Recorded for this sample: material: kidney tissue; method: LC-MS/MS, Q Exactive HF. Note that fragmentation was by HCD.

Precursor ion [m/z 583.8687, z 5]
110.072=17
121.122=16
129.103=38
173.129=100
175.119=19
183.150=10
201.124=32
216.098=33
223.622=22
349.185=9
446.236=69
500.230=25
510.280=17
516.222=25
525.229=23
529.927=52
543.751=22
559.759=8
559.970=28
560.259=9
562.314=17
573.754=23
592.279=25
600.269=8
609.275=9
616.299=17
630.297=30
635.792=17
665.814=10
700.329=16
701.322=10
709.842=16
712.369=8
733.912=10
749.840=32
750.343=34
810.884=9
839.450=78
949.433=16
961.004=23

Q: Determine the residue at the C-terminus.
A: R = arginine.

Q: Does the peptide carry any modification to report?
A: Yes. Reportable: carbamidomethylation on C8.

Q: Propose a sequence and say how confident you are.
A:
1) IPSEHHTC[Carbamidomethyl]SPLASPMSPHSQSSNPSSR (high)

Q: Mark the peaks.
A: 175.119 [y1] | 349.185 [y3] | 446.236 [y4] | 223.622 [y4++] | 949.433 [y9] | 543.751 [y10++] | 592.279 [y11++] | 635.792 [y12++] | 749.840 [y14++] | 500.230 [y14+++] | 525.229 [b9++] | 573.754 [b10++] | 630.297 [b11++] | 665.814 [b12++] | 516.222 [b9-H2O++] | 700.329 [b13-H2O++] | 183.150 [a2] | 216.098 [int. SQ] | 110.072 [immonium H] | 750.343 [y14++ isotope]

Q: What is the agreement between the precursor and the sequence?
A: m/z (calc) = 583.8690; error = -0.5 ppm.

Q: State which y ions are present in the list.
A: y1, y3, y4, y9, y10, y11, y12 and y14.

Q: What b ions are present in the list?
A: b9, b10, b11 and b12.